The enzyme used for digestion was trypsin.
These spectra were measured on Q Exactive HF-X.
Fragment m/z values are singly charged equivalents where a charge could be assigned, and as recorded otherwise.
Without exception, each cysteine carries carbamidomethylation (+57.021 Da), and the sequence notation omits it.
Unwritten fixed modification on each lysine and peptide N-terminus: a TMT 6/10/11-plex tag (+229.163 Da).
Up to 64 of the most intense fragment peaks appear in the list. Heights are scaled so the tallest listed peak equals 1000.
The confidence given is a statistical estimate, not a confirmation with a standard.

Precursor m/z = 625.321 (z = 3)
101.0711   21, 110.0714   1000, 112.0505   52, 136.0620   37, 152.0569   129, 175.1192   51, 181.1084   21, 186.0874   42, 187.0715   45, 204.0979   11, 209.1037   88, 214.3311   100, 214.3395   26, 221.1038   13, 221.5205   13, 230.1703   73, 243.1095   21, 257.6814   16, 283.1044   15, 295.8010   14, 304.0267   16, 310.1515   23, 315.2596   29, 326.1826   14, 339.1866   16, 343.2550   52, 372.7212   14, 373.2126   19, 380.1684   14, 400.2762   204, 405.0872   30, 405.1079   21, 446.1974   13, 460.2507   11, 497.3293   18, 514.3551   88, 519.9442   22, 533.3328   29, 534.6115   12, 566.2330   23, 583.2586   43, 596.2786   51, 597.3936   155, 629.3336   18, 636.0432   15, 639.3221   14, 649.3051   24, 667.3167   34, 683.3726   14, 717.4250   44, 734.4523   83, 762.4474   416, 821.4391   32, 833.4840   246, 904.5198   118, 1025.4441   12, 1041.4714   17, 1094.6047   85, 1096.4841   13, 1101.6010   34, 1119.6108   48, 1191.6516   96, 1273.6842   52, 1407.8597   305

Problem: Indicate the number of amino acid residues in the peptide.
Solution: The peptide is 17 residues long.

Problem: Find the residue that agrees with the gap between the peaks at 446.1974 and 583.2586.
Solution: Subtraction gives 137.0612, which matches the residue mass of histidine (H) (137.0589).

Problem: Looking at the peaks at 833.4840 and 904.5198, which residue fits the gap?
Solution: The separation is 71.0358, consistent with alanine (A) at residue mass 71.0371.

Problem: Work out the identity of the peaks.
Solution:
101.0711	imm(Q)
110.0714	imm(H)
181.1084	int HA-CO
186.0874	y2-H2O
187.0715	y2-NH3
204.0979	y2
209.1037	int HA
230.1703	whole tag
243.1095	int NQ
310.1515	int ATH
315.2596	a1
343.2550	b1
372.7212	b5-H2O^2+
373.2126	b5-NH3^2+
380.1684	int HAGN
400.2762	b2
446.1974	y5
497.3293	b3
566.2330	y6-NH3
583.2586	y6
734.4523	a5
762.4474	b5
833.4840	b6
904.5198	b7
1041.4714	y11
1101.6010	b9-H2O
1119.6108	b9
1273.6842	b11-H2O

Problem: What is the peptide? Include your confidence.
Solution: IGPQHAATNATHAGNQG (confident)

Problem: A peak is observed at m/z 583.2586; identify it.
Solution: The identity of the m/z 583.2586 peak is y6: the last 6 residues (HAGNQG), charge 1+.